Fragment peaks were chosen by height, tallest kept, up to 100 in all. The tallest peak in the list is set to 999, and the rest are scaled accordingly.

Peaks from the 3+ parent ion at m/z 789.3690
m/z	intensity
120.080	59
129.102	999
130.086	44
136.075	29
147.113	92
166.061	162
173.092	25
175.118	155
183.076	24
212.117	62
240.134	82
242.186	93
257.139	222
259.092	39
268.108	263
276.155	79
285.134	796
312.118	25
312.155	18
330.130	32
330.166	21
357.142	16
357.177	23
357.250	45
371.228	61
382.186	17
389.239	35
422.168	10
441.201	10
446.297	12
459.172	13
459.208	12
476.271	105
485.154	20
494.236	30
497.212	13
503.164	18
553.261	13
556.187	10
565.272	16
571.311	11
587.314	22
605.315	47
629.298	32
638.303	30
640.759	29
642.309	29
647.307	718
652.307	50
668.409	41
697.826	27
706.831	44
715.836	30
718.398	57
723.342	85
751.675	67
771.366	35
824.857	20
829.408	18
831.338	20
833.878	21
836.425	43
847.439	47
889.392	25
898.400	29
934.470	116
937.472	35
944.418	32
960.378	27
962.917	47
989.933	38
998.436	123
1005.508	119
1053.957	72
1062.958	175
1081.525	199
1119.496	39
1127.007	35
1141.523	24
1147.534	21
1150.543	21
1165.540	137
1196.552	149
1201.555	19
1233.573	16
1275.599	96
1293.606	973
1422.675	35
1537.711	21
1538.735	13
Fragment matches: 129.10 = y1-H2O; 130.09 = y1-NH3; 147.11 = y1; 242.19 = b2; 276.16 = y2; 312.12 = int. EAE-H2O; 312.16 = int. SEL-H2O; 330.13 = int. EAE; 330.17 = int. SEL; 371.23 = b3; 389.24 = y3; 459.17 = int. EAEE; 459.21 = int. SELE; 476.27 = y4; 503.16 = int. EEED; 571.31 = b5; 605.32 = y5; 718.40 = y6; 751.68 = y19³⁺; 824.86 = b14²⁺; 833.88 = y14²⁺; 847.44 = y7; 889.39 = y15-H2O²⁺; 898.40 = y15²⁺; 934.47 = y8; 944.42 = b8; 962.92 = y16²⁺; 998.44 = y17²⁺; 1005.51 = y9; 1053.96 = y18-H2O²⁺; 1062.96 = y18²⁺; 1127.01 = y19²⁺; 1147.53 = y10-H2O; 1165.54 = y10; 1201.56 = b10; 1422.68 = y12; 1537.71 = y13
Call: IKEAEEEDEKC(cam)ASELESLEK 99%
Formula: C97H160N24O42S | Precursor error: +0.4 ppm | Bonds covered: 18 of 19 | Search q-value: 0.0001 | From protein: Kinetochore protein NDC80 homolog (NDC80, O14777) | Organism: Homo sapiens | Order taken from the database: E9-K10

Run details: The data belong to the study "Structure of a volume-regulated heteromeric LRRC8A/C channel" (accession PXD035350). Species in the dataset: Homo sapiens and Mus musculus. enzyme=trypsin. Data were collected on Orbitrap Exploris 480.